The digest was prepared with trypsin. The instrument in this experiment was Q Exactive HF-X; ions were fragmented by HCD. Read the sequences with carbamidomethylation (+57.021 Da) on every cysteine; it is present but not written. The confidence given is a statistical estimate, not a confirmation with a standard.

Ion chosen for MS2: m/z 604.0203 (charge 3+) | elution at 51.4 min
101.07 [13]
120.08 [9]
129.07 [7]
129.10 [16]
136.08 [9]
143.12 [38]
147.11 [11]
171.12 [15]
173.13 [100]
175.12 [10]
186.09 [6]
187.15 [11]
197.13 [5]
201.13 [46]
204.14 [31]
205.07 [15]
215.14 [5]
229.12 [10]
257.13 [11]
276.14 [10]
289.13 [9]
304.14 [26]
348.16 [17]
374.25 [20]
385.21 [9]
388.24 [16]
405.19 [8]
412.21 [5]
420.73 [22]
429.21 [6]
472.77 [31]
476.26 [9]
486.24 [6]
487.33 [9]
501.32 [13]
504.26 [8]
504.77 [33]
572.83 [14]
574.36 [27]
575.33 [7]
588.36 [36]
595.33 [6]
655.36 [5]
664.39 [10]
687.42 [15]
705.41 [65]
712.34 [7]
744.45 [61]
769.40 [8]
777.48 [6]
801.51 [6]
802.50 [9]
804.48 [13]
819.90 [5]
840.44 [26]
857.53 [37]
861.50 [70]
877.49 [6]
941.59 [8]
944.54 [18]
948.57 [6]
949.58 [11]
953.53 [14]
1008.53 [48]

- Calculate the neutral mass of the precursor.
  1809.039 Da, which is the difference m/z − 1.00728 multiplied by 3.

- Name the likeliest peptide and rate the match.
  NKGNLGANAILGVSIAAAR (strong)

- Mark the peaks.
  175.12 y1
388.24 y4
501.32 y5
588.36 y6
687.42 y7
744.45 y8
857.53 y9
655.36 b7
769.40 b8
385.21 b8^2+
840.44 b9
420.73 b9^2+
953.53 b10
412.21 b9-NH3^2+
257.13 internal-ANA
Probable second peptide in the scan: SIM(+15.99)GVMSLGIGK (2+), giving y1 147.11, b2 201.13, y2 204.14, b3 348.16, y4 374.25, b4 405.19, y5 487.33, b5 504.26, y6 574.36, y7 705.41, y8 804.48, y9 861.50, y10 1008.53